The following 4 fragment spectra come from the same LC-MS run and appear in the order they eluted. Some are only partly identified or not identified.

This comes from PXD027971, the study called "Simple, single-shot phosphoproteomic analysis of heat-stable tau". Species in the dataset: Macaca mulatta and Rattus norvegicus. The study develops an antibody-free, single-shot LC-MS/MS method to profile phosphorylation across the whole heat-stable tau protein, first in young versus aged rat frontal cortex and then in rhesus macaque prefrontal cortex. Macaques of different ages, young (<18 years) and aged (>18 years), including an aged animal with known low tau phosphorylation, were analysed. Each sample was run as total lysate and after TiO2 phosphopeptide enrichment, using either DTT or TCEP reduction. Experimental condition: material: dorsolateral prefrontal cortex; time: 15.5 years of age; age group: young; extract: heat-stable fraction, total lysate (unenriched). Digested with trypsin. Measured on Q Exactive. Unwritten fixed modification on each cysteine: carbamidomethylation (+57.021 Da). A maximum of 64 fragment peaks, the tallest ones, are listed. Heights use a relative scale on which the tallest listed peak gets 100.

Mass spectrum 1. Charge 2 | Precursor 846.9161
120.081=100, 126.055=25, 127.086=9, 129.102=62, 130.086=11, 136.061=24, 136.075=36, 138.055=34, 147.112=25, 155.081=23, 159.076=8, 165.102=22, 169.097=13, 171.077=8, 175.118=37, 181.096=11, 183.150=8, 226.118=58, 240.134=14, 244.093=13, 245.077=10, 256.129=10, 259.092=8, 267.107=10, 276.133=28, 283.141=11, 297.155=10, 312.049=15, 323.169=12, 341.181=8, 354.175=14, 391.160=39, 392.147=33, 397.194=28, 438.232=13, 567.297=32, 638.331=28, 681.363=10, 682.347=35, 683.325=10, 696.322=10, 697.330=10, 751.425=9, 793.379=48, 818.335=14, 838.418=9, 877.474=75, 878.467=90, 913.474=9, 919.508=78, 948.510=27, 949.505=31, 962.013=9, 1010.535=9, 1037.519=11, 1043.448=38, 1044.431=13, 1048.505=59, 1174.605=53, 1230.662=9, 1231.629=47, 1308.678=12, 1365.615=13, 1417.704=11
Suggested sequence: FQDAGPQ[Deamidated]APVGSVYQK
Certainty: good
Could also be: n/a
Annotation: 147.112 -> y1 +K | 438.232 -> y3 +YQ | 877.474 -> y8 | 948.510 -> y9 +A | 1174.605 -> y11 +PQ[Deamidated] | 1231.629 -> y12 +G | 276.133 -> b2 +FQ | 391.160 -> b3 +D | 129.102 -> y1-18 | 130.086 -> y1-17 | 226.118 -> int AGP | 244.093 -> int DAG | 341.181 -> int PVGS | 120.081 -> Imm-F | 136.075 -> Imm-Y | 949.505 -> y9 M+1

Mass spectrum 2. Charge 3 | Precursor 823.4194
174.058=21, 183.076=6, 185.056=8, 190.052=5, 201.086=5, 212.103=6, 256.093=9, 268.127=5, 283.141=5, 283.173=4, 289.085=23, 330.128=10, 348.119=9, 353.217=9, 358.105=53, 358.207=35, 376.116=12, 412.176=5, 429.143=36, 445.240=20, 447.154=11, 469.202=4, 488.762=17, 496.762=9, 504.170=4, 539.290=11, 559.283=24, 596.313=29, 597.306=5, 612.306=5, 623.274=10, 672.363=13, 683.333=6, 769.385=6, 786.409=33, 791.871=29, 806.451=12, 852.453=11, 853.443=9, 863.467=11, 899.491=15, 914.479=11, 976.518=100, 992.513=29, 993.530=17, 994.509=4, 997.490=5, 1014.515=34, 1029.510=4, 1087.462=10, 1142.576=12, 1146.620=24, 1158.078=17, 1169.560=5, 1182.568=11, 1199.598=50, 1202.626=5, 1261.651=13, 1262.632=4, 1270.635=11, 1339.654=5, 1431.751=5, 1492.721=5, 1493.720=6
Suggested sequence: GPP[Oxidation]GSAGTPGKDGLNGLP[Oxidation]GPIGPP[Oxidation]GPR
Certainty: speculative
Could also be: n/a
Annotation: 539.290 -> y5 | 596.313 -> y6 +G | 806.451 -> y8 +PI | 863.467 -> y9 +G | 976.518 -> y10 +P[Oxidation] | 488.762 -> y10^2 | 1146.620 -> y12 +GL | 914.479 -> y19^2 | 993.530 -> y21^2 +GT | 268.127 -> b3 +GPP[Oxidation] | 412.176 -> b5 +GS | 1492.721 -> b17 | 623.274 -> b8-18 | 283.173 -> int PGK | 1493.720 -> b17 M+1

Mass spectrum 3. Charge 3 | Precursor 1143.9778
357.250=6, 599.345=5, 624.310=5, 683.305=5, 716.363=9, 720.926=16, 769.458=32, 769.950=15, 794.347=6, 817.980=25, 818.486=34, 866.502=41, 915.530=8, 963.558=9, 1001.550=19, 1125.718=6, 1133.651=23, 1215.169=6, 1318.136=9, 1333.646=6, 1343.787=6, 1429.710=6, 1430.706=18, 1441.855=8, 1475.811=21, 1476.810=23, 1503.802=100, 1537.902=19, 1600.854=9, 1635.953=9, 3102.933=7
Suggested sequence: TAPPRPNVPAPPPPNPPPPPPPLPPPLPSSTPIK as its M+1 isotope
Certainty: good
Could also be: n/a
Annotation: 357.250 -> y3 +PIK | 1133.651 -> y11 | 1343.787 -> y13 +PL | 720.926 -> y14^2 +P | 1537.902 -> y15 +P | 769.458 -> y15^2 | 817.980 -> y16^2 +P | 866.502 -> y17^2 +P | 963.558 -> y19^2 +PP | 1001.550 -> b10 | 1503.802 -> b15 | 1600.854 -> b16 +P | 1475.811 -> a15 | 818.486 -> y16^2 M+1 | 1476.810 -> a15 M+1

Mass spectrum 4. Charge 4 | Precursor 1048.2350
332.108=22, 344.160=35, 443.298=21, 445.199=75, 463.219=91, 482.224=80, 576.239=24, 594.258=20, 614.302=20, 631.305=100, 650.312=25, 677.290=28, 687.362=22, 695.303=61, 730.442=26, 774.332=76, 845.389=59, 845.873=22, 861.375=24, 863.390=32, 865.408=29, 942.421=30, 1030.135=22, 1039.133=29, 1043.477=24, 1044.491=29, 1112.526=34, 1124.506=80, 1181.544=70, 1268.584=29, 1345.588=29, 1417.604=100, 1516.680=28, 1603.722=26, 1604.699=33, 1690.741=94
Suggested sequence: TMPTYTPAP[Oxidation]PSAEYESSLSEDLLSSVDEENNEDEAKPK as its M+3 isotope
Certainty: tentative
Could also be: TMPTYTPAPP[Oxidation]SAEYESSLSEDLLSSVDEENNEDEAKPK as its M+3 isotope [tentative]
The site of the modification is ambiguous.
Annotation for the leading candidate: 443.298 -> y4 | 687.362 -> y6 +DE | 1044.491 -> y9 +NNE | 1417.604 -> y12 +DEE | 1516.680 -> y13 +V | 1603.722 -> y14 +S | 1690.741 -> y15 +S | 845.873 -> y15^2 | 1124.506 -> y20^2 | 594.258 -> b5 | 695.303 -> b6 +T | 863.390 -> b8 +PA | 576.239 -> b5-18 | 677.290 -> b6-18 | 845.389 -> b8-18 | 332.108 -> int SED | 463.219 -> int PTYT | 631.305 -> int PTYTPA